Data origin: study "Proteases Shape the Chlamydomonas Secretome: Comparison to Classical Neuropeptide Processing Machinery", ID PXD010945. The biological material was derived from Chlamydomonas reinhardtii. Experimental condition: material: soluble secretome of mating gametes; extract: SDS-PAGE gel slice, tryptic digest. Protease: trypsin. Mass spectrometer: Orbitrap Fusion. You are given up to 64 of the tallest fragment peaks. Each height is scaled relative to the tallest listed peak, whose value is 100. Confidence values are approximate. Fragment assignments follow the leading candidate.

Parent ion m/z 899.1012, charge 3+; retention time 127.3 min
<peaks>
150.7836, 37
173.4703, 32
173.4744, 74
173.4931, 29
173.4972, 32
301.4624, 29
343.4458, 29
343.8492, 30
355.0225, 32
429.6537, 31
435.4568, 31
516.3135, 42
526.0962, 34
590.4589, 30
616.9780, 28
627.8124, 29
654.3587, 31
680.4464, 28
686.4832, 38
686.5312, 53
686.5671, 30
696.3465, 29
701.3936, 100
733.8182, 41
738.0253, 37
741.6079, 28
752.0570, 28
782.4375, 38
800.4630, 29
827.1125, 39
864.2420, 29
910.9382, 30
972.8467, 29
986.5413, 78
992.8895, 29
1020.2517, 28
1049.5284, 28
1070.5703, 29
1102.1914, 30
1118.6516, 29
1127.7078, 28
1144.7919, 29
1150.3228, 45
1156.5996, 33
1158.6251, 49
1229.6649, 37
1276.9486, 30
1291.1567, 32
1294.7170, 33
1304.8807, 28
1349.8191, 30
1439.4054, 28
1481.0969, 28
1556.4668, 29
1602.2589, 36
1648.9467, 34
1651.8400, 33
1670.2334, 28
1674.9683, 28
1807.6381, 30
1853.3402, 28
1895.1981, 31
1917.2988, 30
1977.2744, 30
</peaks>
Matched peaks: 516.3135 -> y6, 701.3936 -> y8, 800.4630 -> y9, 986.5413 -> y10, 1158.6251 -> y12, 1229.6649 -> y13
Possible peptides: {"SM(ox)SATDDDATLTQLATAWVGQALGGAK": "60%"}
Measured neutral mass: 2694.282 Da